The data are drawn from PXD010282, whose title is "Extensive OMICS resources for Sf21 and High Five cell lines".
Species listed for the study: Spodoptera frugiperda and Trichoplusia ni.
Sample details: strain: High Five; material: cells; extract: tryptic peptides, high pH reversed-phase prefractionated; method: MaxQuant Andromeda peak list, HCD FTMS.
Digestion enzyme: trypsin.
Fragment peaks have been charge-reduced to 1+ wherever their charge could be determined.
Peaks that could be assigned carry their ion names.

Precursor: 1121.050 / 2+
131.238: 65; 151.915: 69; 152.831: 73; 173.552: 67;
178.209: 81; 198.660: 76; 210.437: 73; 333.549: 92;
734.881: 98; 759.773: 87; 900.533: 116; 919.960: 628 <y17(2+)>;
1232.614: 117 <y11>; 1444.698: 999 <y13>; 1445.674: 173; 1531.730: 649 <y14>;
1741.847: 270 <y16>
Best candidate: VTDSPPISPDATQEGSLEELR
Est. probability: 0.90
Close rivals: none found
PTMs: none | Chemical formula: C94H153N25O38 | Precursor neutral mass: 2240.085 Da | Stretches of unproven order: V1-S4, P6-I7, P9-D10, A11-R21